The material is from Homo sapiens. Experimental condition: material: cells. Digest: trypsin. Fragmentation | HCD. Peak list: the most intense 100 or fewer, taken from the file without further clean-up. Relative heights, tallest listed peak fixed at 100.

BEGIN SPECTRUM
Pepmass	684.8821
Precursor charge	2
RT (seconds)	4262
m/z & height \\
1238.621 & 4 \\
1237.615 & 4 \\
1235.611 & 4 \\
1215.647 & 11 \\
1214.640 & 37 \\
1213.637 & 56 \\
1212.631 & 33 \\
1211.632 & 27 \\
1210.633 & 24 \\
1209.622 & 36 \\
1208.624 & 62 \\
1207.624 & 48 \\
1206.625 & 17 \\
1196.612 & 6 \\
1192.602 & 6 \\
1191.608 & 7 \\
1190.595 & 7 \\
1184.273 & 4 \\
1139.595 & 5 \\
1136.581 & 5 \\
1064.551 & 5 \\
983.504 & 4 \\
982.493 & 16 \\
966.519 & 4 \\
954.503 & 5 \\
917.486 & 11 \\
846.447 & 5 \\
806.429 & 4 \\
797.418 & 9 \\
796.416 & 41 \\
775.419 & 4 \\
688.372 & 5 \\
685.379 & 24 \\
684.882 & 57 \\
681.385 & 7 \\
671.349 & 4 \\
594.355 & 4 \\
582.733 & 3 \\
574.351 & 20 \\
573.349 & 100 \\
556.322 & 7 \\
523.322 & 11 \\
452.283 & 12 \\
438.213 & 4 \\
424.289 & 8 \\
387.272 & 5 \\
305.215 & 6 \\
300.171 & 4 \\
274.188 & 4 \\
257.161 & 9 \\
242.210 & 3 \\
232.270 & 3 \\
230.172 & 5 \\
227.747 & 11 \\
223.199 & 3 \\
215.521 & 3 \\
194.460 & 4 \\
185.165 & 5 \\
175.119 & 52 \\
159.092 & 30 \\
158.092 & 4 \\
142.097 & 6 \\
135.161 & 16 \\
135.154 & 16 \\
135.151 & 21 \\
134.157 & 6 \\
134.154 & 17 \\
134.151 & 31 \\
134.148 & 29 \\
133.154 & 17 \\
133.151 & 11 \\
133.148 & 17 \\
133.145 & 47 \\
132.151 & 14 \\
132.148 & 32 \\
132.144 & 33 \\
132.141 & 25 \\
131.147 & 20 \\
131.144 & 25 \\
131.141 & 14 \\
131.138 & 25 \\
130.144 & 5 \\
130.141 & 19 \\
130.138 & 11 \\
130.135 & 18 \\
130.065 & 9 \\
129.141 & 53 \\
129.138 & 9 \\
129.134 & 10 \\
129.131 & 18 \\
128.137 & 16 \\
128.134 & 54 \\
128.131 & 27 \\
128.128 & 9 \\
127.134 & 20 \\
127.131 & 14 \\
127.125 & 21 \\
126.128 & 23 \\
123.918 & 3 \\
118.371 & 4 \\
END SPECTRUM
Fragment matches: y1 +R at 175.119; y2 +V at 274.188; y3 +L at 387.272; y4 +W at 573.349; y5 +D at 688.372; y6 +S at 775.419; y7 +A at 846.447; y8 +A at 917.486; b1 +[+304.2071]-F at 452.283; b2 +A at 523.322; b3 +A at 594.355; b4 +S at 681.385; b5 +D at 796.416; b6 +W at 982.493; y1-NH3 at 158.092; y2-NH3 at 257.161; y4-NH3 at 556.322; y5-NH3 at 671.349; a1 at 424.289; a6 at 954.503; prec++ at 684.882; WL internal at 300.171; imm(W) at 159.092; cleaved tag at 305.215; reporter at 126.128; reporter at 127.125; reporter at 127.131; reporter at 127.134; reporter at 128.128; reporter at 128.131; reporter at 128.134; reporter at 128.137; reporter at 129.131; reporter at 129.134; reporter at 129.138; reporter at 129.141; reporter at 130.135; reporter at 130.138; reporter at 130.141; reporter at 130.144; reporter at 131.138; reporter at 131.141; reporter at 131.144; reporter at 131.147; reporter at 132.141; reporter at 132.144; reporter at 132.148; reporter at 132.151; reporter at 133.145; reporter at 133.148; reporter at 133.151; reporter at 133.154; reporter at 134.148; reporter at 134.151; reporter at 134.154; reporter at 134.157; reporter at 135.151; reporter at 135.154; reporter at 135.161; y4 M+1 at 574.351; prec++ M+1 at 685.379; b5 M+1 at 797.418; b6 M+1 at 983.504
Assignment: [+304.2071]-FAASDWLVR (confidence 99%)
Modified residues: a TMTpro tag on the N-terminus
Chemical formula: C58[13C]7H98N14[15N]2O16
Calculated mass: 1367.7522 Da
Error: -1.9 ppm
Backbone bonds with an ion: 8 of 8
Protein's organism: Homo sapiens
Measured neutral mass: 1367.750 Da